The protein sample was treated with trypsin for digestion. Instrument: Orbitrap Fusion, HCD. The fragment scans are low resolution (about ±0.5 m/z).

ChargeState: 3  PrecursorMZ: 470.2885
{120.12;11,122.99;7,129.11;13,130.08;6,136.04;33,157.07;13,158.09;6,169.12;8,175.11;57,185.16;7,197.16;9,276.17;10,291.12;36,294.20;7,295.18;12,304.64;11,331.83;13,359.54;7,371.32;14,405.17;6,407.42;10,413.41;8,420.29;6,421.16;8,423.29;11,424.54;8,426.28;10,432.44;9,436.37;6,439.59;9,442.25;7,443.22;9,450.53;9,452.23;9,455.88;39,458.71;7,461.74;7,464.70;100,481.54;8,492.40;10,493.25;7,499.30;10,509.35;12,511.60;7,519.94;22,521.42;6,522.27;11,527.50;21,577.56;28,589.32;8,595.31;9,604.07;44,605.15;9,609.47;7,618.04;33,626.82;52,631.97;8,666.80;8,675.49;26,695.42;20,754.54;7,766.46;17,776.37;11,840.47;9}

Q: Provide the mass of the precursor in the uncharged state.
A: From (m/z − 1.00728) × 3 we get 1407.844 Da.

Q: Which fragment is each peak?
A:
m/z 175.11: y1 +R
m/z 371.32: y3 +PV
m/z 499.30: y4 +Q
m/z 492.40: y9^2+
m/z 577.56: y11^2+ +GL
m/z 626.82: y12^2+ +V
m/z 426.28: b4
m/z 527.50: b5 +T
m/z 754.54: b8 +VAG
m/z 455.88: b9^2+ +R
m/z 519.94: b10^2+ +Q
m/z 618.04: b12^2+ +PV
m/z 509.35: b5-H2O
m/z 157.07: b3^2+ or y1-H2O
m/z 295.18: y8^3+ or b3-H2O
m/z 464.70: p-H2O^3+

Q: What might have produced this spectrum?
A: RVGLTVAGRQPVR
Confidence: 0.99